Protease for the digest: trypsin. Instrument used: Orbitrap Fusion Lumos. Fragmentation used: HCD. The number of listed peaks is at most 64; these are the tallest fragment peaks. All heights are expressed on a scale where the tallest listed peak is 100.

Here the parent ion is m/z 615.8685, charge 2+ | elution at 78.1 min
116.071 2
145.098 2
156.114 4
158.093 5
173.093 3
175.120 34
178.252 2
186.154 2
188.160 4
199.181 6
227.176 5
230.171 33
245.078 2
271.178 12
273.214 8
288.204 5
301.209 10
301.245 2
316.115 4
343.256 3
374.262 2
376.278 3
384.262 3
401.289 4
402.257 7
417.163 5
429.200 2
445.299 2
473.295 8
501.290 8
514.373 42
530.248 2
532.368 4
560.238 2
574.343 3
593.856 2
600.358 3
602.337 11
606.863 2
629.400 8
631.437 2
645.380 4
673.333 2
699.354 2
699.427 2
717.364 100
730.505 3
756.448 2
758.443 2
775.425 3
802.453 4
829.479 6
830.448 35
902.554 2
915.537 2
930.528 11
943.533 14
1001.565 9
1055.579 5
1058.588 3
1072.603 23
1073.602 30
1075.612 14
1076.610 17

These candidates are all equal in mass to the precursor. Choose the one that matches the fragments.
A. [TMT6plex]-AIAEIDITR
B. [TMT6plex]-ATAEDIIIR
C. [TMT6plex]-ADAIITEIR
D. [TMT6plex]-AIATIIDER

Answer: B
How many b and y ions match? 3 for A, 15 for B, 6 for C and 3 for D.

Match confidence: 0.99
Peak labels:
717.364 b5
514.373 y4
830.448 b6
175.120 y1
230.171 tag ion
943.533 b7
271.178 y2-NH3
930.528 y8
602.337 b4
301.209 b1
273.214 a1
629.400 y5
473.295 b3
402.257 b2
199.181 int II-CO
829.479 y7
417.163 int TAED
288.204 y2
158.093 y1-NH3
227.176 int II
802.453 a6
316.115 int AED
401.289 y3
173.093 int TA
384.262 y3-NH3
574.343 a4
374.262 a2
606.863 precursor-H2O++
245.078 int ED
758.443 y6
915.537 a7
699.354 b5-H2O
429.200 int AEDI
445.299 a3
145.098 int TA-CO